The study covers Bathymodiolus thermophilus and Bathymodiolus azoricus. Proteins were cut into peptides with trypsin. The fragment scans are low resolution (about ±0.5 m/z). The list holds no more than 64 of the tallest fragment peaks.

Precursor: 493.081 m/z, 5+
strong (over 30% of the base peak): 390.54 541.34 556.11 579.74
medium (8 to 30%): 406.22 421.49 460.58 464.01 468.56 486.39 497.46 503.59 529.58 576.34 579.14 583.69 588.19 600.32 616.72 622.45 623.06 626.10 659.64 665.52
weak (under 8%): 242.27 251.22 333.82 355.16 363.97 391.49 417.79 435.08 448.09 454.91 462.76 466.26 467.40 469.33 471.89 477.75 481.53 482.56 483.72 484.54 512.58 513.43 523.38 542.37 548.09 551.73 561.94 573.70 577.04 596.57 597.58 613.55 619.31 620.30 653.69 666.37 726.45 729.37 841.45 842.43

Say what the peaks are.
y4 (529.58) | y6 2+ +IH (390.54) | y10 2+ (576.34) | y11 2+ +V (626.10) | y12 3+ +K (460.58) | y13 3+ +E (503.59) | y14 3+ +L (541.34) | y15 3+ +D (579.74) | y16 3+ +E (622.45) | y17 3+ +E (665.52) | b2 +LK (242.27) | b6 (726.45) | b7 +D (841.45) | b7 2+ (421.49)

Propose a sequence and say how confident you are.
* LKILEEDLEKVGAEDIHQLLR (confidence 99%)

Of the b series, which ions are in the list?
b2, b6 and b7.

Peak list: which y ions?
y4, y6, y10, y11, y12, y13, y14, y15, y16 and y17.